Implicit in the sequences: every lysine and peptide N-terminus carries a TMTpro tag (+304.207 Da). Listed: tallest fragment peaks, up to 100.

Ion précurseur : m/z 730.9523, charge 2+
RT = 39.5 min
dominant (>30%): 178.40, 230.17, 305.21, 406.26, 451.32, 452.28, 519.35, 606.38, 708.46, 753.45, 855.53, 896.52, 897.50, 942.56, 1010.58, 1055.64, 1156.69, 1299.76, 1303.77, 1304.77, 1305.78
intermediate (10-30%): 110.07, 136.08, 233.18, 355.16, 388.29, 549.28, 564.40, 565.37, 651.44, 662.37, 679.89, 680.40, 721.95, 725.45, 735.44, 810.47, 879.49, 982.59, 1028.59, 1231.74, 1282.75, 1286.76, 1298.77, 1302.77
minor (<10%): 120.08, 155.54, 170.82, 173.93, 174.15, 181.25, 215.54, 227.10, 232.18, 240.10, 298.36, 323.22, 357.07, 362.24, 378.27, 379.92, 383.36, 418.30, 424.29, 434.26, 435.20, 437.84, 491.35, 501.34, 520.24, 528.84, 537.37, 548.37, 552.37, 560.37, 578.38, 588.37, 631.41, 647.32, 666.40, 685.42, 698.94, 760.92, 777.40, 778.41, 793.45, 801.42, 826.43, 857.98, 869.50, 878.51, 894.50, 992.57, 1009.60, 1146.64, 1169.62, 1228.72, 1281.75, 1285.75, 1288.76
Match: TLSFGSLK
Conf.: 99%
Elemental formula: C55[13C]14H115N11[15N]4O18 | Precursor error: +0.3 ppm | Backbone bonds with an ion: 7 of 7 | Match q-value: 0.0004 | From protein: rRNA biogenesis protein RRP36 (RRP36, Q12481) | Taxon: Saccharomyces cerevisiae | Observed mass: 1459.890 Da | Order taken from the database: none
Fragment assignments:
mz,ion
451.32,y1+
406.26,b1+
708.46,y4+
942.56,y6+
897.50,b6+
305.21,tag ion
1055.64,y7+
519.35,b2+
855.53,y5+
606.38,b3+
1010.58,b7+
753.45,b4+
564.40,y2+
810.47,b5+
651.44,y3+
982.59,a7+
879.49,b6-H2O+
725.45,a4+
721.95,p-H2O++
735.44,b4-H2O+
491.35,a2+
992.57,b7-H2O+
120.08,imm F
588.37,b3-H2O+
869.50,a6+
378.27,a1+
501.34,b2-H2O+
578.38,a3+

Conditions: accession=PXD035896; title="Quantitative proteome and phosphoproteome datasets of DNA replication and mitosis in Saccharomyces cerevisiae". Organism(s): Saccharomyces cerevisiae. Enzyme: trypsin. The fragmentation method was HCD.